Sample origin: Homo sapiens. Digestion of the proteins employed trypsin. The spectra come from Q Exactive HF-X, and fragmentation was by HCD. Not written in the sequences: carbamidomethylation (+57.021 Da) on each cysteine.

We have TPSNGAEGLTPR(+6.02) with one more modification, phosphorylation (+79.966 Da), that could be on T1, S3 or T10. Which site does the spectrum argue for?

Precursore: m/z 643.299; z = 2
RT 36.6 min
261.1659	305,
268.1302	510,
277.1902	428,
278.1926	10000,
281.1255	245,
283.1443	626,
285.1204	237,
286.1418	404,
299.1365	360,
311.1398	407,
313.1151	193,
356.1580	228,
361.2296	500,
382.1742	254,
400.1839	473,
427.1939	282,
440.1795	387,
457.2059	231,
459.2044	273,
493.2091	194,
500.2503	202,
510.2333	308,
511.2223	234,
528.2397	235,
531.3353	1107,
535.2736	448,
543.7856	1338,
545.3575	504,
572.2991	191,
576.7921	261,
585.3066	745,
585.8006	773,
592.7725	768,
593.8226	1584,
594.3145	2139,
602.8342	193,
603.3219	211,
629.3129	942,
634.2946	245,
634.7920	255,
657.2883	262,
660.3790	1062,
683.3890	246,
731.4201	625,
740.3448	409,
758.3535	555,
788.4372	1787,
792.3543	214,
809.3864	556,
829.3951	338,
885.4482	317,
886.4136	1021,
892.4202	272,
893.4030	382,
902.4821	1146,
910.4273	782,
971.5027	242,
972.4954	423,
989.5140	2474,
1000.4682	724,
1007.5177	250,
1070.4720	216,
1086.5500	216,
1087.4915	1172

A modification at T10 accounts for y5+ at 629.3129, y8+ at 886.4136 and y9+ at 1000.4682, whereas one at S3 does not. Ion evidence (y5+ at 629.3129, y8+ at 886.4136 and y10+ at 1087.4915) fits T10, not T1. So it is T10: TPSNGAEGLT(+79.97)PR(+6.02).

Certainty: 99%
Ions assigned: 261.1659 [y2-NH3+] | 268.1302 [b3-H2O+] | 278.1926 [y2+] | 281.1255 [internal-PSN-H2O] | 286.1418 [b3+] | 299.1365 [internal-PSN] | 356.1580 [internal-PSNG] | 361.2296 [y3-H3PO4+] | 382.1742 [b4-H2O+] | 400.1839 [b4+] | 427.1939 [internal-PSNGA] | 440.1795 [b5-NH3+] | 457.2059 [b5+] | 459.2044 [y3+] | 500.2503 [a6+] | 510.2333 [b6-H2O+] | 511.2223 [b6-NH3+] | 528.2397 [b6+] | 531.3353 [y5-H3PO4+] | 543.7856 [y11-H3PO4++] | 572.2991 [y4+] | 592.7725 [y11++] | 594.3145 [p-H3PO4++] | 629.3129 [y5+] | 634.2946 [p-H2O++] | 634.7920 [p-NH3++] | 657.2883 [b7+] | 660.3790 [y6-H3PO4+] | 731.4201 [y7-H3PO4+] | 740.3448 [y6-H2O+] | 758.3535 [y6+] | 788.4372 [y8-H3PO4+] | 809.3864 [b9-H2O+] | 829.3951 [y7+] | 886.4136 [y8+] | 902.4821 [y9-H3PO4+] | 910.4273 [b10-H3PO4+] | 989.5140 [y10-H3PO4+] | 1000.4682 [y9+] | 1070.4720 [y10-NH3+] | 1086.5500 [y11-H3PO4+] | 1087.4915 [y10+]